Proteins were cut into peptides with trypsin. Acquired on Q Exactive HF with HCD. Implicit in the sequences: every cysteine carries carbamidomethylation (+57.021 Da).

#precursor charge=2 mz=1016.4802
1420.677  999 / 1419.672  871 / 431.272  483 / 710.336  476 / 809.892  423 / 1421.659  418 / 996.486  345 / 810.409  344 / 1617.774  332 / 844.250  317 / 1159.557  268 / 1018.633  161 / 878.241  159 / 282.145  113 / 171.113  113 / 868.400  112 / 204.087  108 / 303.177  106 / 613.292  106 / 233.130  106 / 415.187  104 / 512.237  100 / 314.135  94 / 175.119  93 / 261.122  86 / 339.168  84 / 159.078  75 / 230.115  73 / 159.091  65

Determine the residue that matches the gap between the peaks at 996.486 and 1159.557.
Spacing 163.071 -> tyrosine (Y), residue mass 163.063.

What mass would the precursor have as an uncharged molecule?
2030.946 Da, calculated as (m/z − 1.00728) × 2.

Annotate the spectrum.
- 431.272: y3
- 810.409: y6
- 996.486: y7
- 1159.557: y8
- 1419.672: y10
- 1617.774: y12
- 415.187: b4
- 512.237: b5
- 613.292: b6
- 710.336: b7
- 282.145: b3-H2O
- 159.078: a2
- 171.113: internal GI
- 233.130: internal PY-CO
- 261.122: internal PY
- 314.135: internal DPT
- 159.091: immonium W
- 1420.677: y10+i

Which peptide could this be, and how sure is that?
EGIDPTPYYWYTDQRK
Reliability: very high, 99%

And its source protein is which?
Asparagine--tRNA ligase, cytoplasmic (NARS1, O43776), residues 492 to 507.

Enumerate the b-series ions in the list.
b4, b5, b6 and b7.

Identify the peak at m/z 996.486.
Peak at m/z 996.486, assigned y7: the last 7 residues (WYTDQRK), charge 1+.